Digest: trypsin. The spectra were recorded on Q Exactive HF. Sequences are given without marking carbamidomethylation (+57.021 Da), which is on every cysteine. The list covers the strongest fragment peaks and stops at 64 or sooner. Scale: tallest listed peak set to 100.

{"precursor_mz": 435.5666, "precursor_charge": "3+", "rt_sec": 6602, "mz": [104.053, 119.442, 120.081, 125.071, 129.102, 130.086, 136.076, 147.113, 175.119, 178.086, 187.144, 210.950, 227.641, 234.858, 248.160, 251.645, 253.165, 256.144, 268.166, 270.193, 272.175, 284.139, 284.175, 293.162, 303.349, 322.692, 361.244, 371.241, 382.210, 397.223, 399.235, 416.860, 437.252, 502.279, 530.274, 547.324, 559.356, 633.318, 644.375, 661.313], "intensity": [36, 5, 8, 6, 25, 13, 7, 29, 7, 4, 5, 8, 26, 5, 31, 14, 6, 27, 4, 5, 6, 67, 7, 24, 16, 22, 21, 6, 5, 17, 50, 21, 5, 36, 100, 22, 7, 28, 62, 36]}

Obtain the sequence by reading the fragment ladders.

The precursor at m/z 435.5666, charge 3+, has a neutral mass of 1303.678 Da.

Series: y; read from: C-terminus; start: water plus a proton (19.018):
y1 147.113: +128.095 = K
y2 248.160: +101.047 = T
y3 361.244: +113.084 = L/I
y4 547.324: +186.080 = W
y5 644.375: +97.051 = P
How far from the last y ion to MH+? 660.31 = unidentified residues

b-ion ladder, read starting at the N-terminus, from a single proton (1.007):
b2 270.193: +269.186 = a gap that may be L/I + R (this step gives no order)
b3 399.235: +129.042 = E
b4 530.274: +131.039 = M
b5 661.313: +131.039 = M

Result: <269.186>EMMPWLTK, incomplete where a mass is shown. Leu and Ile weigh the same, so both are written L.

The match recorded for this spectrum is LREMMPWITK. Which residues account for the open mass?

269.186 Da is LR, whose residues add up to 269.185.
Whole peptide: calculated 1303.678 Da, measured 1303.678.

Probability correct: 99%
Fragment annotation:
* 147.113 = y(1)
* 248.160 = y(2)
* 361.244 = y(3)
* 547.324 = y(4)
* 644.375 = y(5)
* 322.692 = y(5) 2+
* 270.193 = b(2)
* 399.235 = b(3)
* 530.274 = b(4)
* 661.313 = b(5)
* 129.102 = y(1)-H2O
* 130.086 = y(1)-NH3
* 253.165 = b(2)-NH3
* 382.210 = b(3)-NH3
* 371.241 = a(3)
* 502.279 = a(4)
* 633.318 = a(5)
* 256.144 = internal PW-CO
* 284.139 = internal PW
* 397.223 = internal PWI
* 104.053 = immonium M